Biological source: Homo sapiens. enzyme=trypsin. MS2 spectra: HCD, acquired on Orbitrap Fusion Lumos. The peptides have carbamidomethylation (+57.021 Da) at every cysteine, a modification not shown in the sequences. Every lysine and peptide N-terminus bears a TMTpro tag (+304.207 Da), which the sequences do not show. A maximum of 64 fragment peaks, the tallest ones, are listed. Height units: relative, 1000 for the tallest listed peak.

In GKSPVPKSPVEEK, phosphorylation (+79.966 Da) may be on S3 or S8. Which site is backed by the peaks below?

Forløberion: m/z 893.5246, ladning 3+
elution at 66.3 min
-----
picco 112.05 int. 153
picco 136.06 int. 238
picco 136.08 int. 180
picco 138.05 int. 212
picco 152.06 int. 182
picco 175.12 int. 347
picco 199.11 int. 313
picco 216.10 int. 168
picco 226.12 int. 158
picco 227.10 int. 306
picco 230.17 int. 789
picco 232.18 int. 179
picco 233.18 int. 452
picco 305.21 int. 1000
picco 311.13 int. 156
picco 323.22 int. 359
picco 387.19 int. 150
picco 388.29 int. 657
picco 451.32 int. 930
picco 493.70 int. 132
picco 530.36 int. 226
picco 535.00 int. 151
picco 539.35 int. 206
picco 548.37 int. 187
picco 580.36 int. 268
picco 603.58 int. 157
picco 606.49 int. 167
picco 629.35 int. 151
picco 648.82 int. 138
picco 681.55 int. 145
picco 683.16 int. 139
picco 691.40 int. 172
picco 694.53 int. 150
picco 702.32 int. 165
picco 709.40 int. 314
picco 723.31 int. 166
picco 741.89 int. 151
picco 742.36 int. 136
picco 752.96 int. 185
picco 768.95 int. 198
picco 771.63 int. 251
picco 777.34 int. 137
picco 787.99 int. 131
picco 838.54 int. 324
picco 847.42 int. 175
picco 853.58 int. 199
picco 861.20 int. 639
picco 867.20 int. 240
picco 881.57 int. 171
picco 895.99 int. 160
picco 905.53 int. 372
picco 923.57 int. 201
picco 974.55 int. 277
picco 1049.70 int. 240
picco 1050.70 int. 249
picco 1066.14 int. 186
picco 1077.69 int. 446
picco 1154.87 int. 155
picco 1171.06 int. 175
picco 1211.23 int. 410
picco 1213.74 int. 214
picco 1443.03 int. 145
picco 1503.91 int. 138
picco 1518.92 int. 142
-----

Localized to S8: GKSPVPKS(+79.97)PVEEK. It is S8, and not S3, that fits b5^2 at 539.35, b3 at 881.57 and b5 at 1077.69.

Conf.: high
Peak assignments: cleaved tag 305.21, y1 451.32, b5^2 539.35, y2 580.36, y3-H2O 691.40, y3 709.40, b8-H3PO4^2 838.54, a3 853.58, b3 881.57, y5 905.53, y6-H3PO4 974.55, a5 1049.70, a5 isotope 1050.70, b5 1077.69, y8-H3PO4 1503.91